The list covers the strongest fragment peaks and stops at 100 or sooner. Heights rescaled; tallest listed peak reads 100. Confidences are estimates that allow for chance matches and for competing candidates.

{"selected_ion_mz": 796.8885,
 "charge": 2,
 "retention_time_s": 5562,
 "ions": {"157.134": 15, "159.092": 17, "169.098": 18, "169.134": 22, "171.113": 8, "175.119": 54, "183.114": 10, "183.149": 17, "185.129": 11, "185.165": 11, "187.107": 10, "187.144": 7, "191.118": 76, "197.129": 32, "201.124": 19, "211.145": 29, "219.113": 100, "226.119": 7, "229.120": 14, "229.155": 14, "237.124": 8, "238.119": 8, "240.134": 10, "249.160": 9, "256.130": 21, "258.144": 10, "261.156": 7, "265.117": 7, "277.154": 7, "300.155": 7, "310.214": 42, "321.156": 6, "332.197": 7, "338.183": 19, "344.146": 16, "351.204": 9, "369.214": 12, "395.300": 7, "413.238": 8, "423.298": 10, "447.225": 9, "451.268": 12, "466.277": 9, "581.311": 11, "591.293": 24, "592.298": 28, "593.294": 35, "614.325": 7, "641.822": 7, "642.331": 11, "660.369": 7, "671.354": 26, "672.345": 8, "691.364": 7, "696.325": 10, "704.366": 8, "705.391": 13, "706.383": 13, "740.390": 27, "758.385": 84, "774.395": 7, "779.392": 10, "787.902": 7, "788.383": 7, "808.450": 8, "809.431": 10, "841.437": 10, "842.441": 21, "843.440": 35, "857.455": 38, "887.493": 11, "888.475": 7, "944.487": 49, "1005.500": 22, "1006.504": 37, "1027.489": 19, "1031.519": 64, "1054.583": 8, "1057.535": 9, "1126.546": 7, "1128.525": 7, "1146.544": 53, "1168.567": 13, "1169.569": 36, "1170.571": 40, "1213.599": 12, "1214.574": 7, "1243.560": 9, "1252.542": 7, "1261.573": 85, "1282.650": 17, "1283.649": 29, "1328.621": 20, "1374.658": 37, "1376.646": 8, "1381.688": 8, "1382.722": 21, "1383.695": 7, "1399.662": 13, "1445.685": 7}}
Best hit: FALDDSSVSGYIYR
Certainty: good, 90%
Mods: none; Chemical formula: C72H105N17O24; Monoisotopic mass: 1591.7518 Da; Explained intensity: 41%; Bonds covered: 13 of 13; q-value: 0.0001; Protein match: DNA helicase (101738312, A0A8R2AKE5); Protein positions: 410-423; Order not shown by the fragments: none
Interpreted peaks: b2 219.113, y11 1261.573, y6 758.385, a2 191.118, y9 1031.519, y1 175.119, y10 1146.544, y8 944.487, y7 857.455, y12 1374.658, y5 671.354, y2 338.183, int LDD 344.146, y3 451.268, b4 447.225, y11-18 1243.560, y13 1445.685, b3 332.197, int ALD 300.155, y10-18 1128.525, y4 614.325, y2-17 321.156
Another precursor seems to contribute: LPVLYYHIPSMTR, charge 2, m/z 795.43; its peaks: b2 211.145, b3 310.214, b4 423.298, y5 591.293, y7 841.437

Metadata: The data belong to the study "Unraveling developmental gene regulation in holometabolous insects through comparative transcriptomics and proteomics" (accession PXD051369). The sample material stems from Bombyx mori. Sample conditions: material: whole animal; time: pupa, day 3 post-pupation; stage: pupa. Digestion was done with trypsin. Instrument: Orbitrap Exploris 480 (fragmentation by HCD).